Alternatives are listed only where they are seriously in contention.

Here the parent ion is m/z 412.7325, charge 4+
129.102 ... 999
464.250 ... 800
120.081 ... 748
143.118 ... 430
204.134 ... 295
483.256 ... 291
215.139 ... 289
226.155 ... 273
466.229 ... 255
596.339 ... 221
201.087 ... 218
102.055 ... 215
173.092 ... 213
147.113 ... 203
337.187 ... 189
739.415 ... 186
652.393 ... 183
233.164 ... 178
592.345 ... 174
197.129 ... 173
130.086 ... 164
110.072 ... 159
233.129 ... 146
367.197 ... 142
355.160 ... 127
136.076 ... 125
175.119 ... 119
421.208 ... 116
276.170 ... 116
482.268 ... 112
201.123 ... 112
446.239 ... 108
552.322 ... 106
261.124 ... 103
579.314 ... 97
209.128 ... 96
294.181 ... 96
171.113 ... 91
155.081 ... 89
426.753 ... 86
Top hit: KPEQLAELFKPYGK
Reliability: secure
Other possibilities: none found
Calculated mass: 1646.9032 Da
Error: -1.4 ppm
Matched intensity: 76%
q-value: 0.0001
From protein: Nucleolar protein 4 (NCU06217, Q7SBA6)
Residues: 169-182
Measured neutral mass: 1646.901 Da
Order taken from the database: K1-P2, E3-Q4, A6-E7
Interpreted peaks:
Imm-E	102.055
Imm-F	120.081
y1-H2O	129.102
y1-NH3	130.086
Imm-Y	136.076
y1	147.113
int(AE-CO)	173.092
int(AE)	201.087
y2	204.134
b2-NH3	209.128
b2	226.155
b4-H2O 2+	233.129
int(PY)	261.124
int(FK)	276.170
b3-H2O	337.187
int(PEQ)	355.160
y3	367.197
y7 2+	426.753
y4-H2O	446.239
y4	464.250
b4-NH3	466.229
b12 3+	482.268
b4	483.256
b5-NH3	579.314
y5	592.345
b5	596.339
y6	739.415

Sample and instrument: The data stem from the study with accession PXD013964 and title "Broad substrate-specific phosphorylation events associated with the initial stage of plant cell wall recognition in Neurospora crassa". Sampled organism(s): Neurospora crassa. Recorded for this sample: strain: FGSC 2489; genotype: wild type; medium: Vogel's salts, pre-grown on 2% sucrose; treatment: glucomannodextrins; dose: 2 mM; time: 2 minute. The proteins had been digested by trypsin. The experiment used Q Exactive as its mass spectrometer.